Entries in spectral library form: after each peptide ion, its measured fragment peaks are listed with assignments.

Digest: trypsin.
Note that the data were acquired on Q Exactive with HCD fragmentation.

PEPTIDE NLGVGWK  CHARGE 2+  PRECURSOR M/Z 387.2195
    56.051 : 2
    60.701 : 2
    70.030 : 3
    70.066 : 8
    72.082 : 15 imm. V
    74.061 : 2
    84.045 : 2
    84.082 : 6 imm. K-NH3
    86.097 : 100 imm. L/I
    87.056 : 9 a1
    88.040 : 19
    96.871 : 3
    110.072 : 2
    120.081 : 5
    129.103 : 13 y1-H2O
    130.065 : 2
    130.087 : 6 y1-NH3
    131.118 : 6
    141.102 : 2
    143.118 : 4 int LG-CO
    147.113 : 12 y1
    155.118 : 7
    157.134 : 6
    159.092 : 10 imm. W
    171.113 : 2 int LG
    173.129 : 3
    175.119 : 17
    183.113 : 14
    185.128 : 3
    200.140 : 74 a2
    201.124 : 2
    209.092 : 2
    211.108 : 2 b2-NH3
    216.114 : 4 int GW-CO
    225.123 : 2
    228.135 : 16 b2
    242.150 : 5
    244.109 : 3 int GW
    272.172 : 3
    285.156 : 3 b3
    299.654 : 4
    333.191 : 5 y2
    335.190 : 17
    349.188 : 4
    360.152 : 2
    361.199 : 4
    370.193 : 22
    371.124 : 3
    372.204 : 7 y3-H2O
    378.706 : 7 parent-NH3++
    390.214 : 15 y3
    400.195 : 3 int GVGW
    407.194 : 2
    417.247 : 2
    489.282 : 6 y4
    530.329 : 8
    545.323 : 2
    546.304 : 52 y5
    589.367 : 5
    598.299 : 2
    641.363 : 3
    659.394 : 6 y6
    660.405 : 3
    669.370 : 6
Match probability: 99%

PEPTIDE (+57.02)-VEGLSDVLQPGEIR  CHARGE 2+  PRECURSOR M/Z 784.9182
    120.081 : 8
    123.844 : 5
    129.102 : 86 a1
    136.076 : 6
    143.118 : 7 int GL-CO
    147.113 : 5
    171.113 : 13 int GL
    175.119 : 14 y1
    183.149 : 7
    201.124 : 5 int LS
    242.150 : 10 int LQ
    249.123 : 4
    258.145 : 51 a2
    270.182 : 13
    277.118 : 5
    284.197 : 10
    286.140 : 42 b2
    288.203 : 13 y2
    298.140 : 7
    327.241 : 5
    341.219 : 20 int VLQ
    343.161 : 85 b3
    355.234 : 23
    426.308 : 6
    428.252 : 12 a4
    454.304 : 5
    456.246 : 21 b4
    456.317 : 4
    457.321 : 6
    472.240 : 4
    511.283 : 5
    525.264 : 5 b5-H2O
    539.272 : 7
    543.277 : 9 b5
    554.295 : 5 y5-NH3
    556.346 : 8
    557.796 : 10
    571.320 : 100 y5
    640.292 : 6 b6-H2O
    658.304 : 35 b6
    682.353 : 7 y6-NH3
    699.379 : 30 y6
    729.379 : 7 a7
    730.419 : 8
    734.341 : 5
    742.412 : 5
    757.373 : 20 b7
    812.462 : 39 y7
    833.410 : 6
    841.478 : 7
    870.459 : 5 b8
    911.532 : 18 y8
    954.568 : 5
    968.385 : 8
    1026.559 : 22 y9
    1081.474 : 10
    1113.591 : 60 y10
    1114.587 : 99
    1226.678 : 9 y11
    1227.675 : 10 y11 isotope
    1283.696 : 55 y12
    1394.731 : 5
    1412.737 : 13 y13
    1433.760 : 6
Match probability: 85%

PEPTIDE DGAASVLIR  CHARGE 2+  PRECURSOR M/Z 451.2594
    65.266 : 5
    70.066 : 12
    72.082 : 12 imm. V
    73.159 : 4
    74.061 : 4
    84.081 : 4
    86.097 : 38 imm. L/I
    88.040 : 11 a1
    96.874 : 9
    101.072 : 3
    115.087 : 9 int AA-CO
    120.081 : 5
    127.051 : 5
    129.102 : 8
    141.102 : 4
    143.082 : 6 int AA
    143.118 : 3
    145.061 : 13 a2
    147.113 : 4
    156.030 : 2
    158.092 : 2 y1-NH3
    159.077 : 4 int AS
    173.056 : 100 b2
    175.119 : 25 y1
    183.150 : 3
    187.108 : 7 int SV
    198.088 : 4
    199.071 : 14
    201.124 : 4
    216.098 : 14 a3
    226.082 : 4 b3-H2O
    229.118 : 3
    244.093 : 83 b3
    269.125 : 3
    271.176 : 4 y2-NH3
    286.103 : 2
    288.203 : 13 y2
    297.121 : 2 b4-H2O
    297.155 : 3
    315.132 : 9 b4
    320.711 : 3 y6-H2O++
    345.225 : 10
    345.683 : 6
    356.228 : 4 y7-H2O++
    384.152 : 3 b5-H2O
    384.261 : 3 y3-NH3
    384.737 : 2 y8-H2O++
    398.734 : 4
    401.287 : 30 y3
    412.183 : 4
    416.731 : 7
    435.246 : 5
    442.252 : 4 parent-H2O++
    458.309 : 9
    500.355 : 28 y4
    556.332 : 2
    587.388 : 93 y5
    587.461 : 2
    640.418 : 5 y6-H2O
    658.425 : 83 y6
    729.464 : 12 y7
    735.404 : 4
    784.393 : 2
    790.432 : 3
Match probability: 99%